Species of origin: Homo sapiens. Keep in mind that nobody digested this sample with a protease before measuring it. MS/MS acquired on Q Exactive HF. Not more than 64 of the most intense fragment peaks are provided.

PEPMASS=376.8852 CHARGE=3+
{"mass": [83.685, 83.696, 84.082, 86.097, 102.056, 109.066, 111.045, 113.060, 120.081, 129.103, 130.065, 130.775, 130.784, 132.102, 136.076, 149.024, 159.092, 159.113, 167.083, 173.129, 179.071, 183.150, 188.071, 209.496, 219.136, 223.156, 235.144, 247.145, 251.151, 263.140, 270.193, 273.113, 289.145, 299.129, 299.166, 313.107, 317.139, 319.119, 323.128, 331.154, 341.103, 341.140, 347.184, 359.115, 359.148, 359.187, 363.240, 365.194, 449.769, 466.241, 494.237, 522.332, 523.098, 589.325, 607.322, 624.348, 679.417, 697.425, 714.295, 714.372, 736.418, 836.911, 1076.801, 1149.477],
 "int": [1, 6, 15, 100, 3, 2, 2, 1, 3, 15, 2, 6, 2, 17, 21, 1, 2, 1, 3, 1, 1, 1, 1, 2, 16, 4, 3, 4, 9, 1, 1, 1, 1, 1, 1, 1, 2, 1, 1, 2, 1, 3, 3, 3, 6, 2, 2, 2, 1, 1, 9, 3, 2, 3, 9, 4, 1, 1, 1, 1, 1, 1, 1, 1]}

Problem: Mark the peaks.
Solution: y1 +I 132.102, y4 +KVY 522.332, b2 +HL 251.151, b3 +N 365.194, b4 +E 494.237, b5 +I 607.322, b3-18 347.184, a2 223.156, a4 466.241, internal VY-28 235.144, internal VY 263.140, imm(K-17) 84.082, imm(L/I) 86.097, imm(E) 102.056, imm(Y) 136.076

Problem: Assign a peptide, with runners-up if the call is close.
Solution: HLNEIKVYI
Certainty: confident